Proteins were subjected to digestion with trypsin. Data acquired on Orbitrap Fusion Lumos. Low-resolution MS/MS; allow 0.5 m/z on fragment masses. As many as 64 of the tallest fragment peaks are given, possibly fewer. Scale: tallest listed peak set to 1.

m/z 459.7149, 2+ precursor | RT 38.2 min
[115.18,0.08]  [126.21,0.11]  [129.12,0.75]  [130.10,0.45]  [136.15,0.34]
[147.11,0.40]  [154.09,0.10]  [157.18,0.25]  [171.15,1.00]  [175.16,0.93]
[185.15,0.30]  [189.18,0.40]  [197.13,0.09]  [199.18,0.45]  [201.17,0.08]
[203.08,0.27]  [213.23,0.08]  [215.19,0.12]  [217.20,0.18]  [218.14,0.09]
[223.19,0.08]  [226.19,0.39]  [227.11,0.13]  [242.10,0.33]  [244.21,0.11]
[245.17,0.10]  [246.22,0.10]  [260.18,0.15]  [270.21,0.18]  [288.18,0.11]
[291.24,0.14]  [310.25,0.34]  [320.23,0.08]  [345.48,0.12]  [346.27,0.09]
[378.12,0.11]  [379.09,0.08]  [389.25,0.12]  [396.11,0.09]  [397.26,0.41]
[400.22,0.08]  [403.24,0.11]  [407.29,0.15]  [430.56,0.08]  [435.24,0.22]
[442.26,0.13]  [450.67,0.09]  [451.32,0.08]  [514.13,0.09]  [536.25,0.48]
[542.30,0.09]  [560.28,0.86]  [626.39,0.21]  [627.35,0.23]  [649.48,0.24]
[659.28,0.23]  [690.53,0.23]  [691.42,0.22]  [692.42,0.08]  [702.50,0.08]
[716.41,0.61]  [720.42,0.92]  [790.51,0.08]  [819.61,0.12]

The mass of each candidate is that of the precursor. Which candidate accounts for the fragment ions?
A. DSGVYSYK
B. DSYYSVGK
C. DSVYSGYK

Chosen: A (DSGVYSYK).

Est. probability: 99%
Annotation:
129.12  y1-H2O
136.15  Y immonium
147.11  y1
175.16  a2
185.15  b2-H2O
203.08  b2
242.10  b3-H2O
260.18  b3
310.25  y2
397.26  y3
450.67  p-H2O++
542.30  y4-H2O
560.28  y4
659.28  y5
716.41  y6